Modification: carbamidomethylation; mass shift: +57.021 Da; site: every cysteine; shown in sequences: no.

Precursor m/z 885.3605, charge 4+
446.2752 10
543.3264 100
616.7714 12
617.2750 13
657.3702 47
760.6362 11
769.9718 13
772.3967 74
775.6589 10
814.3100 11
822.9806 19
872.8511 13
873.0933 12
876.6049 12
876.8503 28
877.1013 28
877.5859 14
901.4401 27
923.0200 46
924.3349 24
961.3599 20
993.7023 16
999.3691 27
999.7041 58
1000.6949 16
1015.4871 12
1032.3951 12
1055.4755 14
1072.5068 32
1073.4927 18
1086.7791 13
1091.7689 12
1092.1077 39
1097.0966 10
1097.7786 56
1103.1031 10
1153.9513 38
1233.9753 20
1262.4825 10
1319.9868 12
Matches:
1. SCGGFLTCHECLQSHECGWCGNEDNPTLGR 0.90
Molecular formula: C142H212N46O51S5; Explained intensity: 68%; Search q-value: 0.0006; Protein: Multiple epidermal growth factor-like domains protein 8 (Megf8, P60882); Order not fixed by the main ion series: S1-C2, G3-C17, G18-W19, T27-L28, G29-R30
Fragment annotation: {"543.3264": "y5", "772.3967": "y7", "999.7041": "b25 3+ iso1", "1097.7786": "y28 3+", "657.3702": "y6", "923.0200": "b23 3+", "1153.9513": "b19 2+", "1072.5068": "y10", "901.4401": "y8", "999.3691": "b25 3+", "1233.9753": "b20 2+", "961.3599": "b24 3+", "822.9806": "b20 3+", "1055.4755": "y10-NH3", "617.2750": "y11 2+ iso1", "1032.3951": "b17 2+", "616.7714": "y11 2+", "1015.4871": "y9", "1262.4825": "b21 2+", "1103.1031": "b28 3+", "446.2752": "y4"}

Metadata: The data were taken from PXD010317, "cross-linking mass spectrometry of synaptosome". This one is from Mus musculus. Recorded for this sample: run type: fraction series; strain: C57BL/6; material: cerebellum; extract: synaptosome fraction; treatment: DSSO cross-linking; fraction: SCX fraction 19. The proteins underwent trypsin digestion. Instrument = LTQ Orbitrap Elite; fragmentation = CID.